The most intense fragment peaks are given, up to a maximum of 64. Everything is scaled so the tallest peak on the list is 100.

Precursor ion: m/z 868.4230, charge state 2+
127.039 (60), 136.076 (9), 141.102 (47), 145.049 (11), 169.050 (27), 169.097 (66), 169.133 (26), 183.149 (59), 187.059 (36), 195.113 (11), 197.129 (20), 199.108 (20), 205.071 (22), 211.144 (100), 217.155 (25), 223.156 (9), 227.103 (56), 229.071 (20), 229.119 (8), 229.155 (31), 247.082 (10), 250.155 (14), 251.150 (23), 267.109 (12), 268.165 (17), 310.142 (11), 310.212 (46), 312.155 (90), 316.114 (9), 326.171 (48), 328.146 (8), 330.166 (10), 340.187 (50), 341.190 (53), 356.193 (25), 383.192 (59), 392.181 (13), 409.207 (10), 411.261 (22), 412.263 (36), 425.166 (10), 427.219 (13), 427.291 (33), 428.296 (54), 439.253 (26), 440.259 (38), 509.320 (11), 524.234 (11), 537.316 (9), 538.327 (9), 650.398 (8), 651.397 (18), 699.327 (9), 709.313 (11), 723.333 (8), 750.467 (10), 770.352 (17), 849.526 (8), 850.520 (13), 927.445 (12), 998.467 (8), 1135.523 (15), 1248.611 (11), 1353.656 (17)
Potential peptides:
* APVDPETVVEDVEHLS - likely
Interpreted peaks: 169.097 b2; 383.192 b4; 141.102 a2; 356.193 y3; 268.165 b3; 1353.656 y12; 250.155 b3-H2O; 927.445 y8; 699.327 y6

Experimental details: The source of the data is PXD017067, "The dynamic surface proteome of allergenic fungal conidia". The protease used was trypsin. Run on Q Exactive.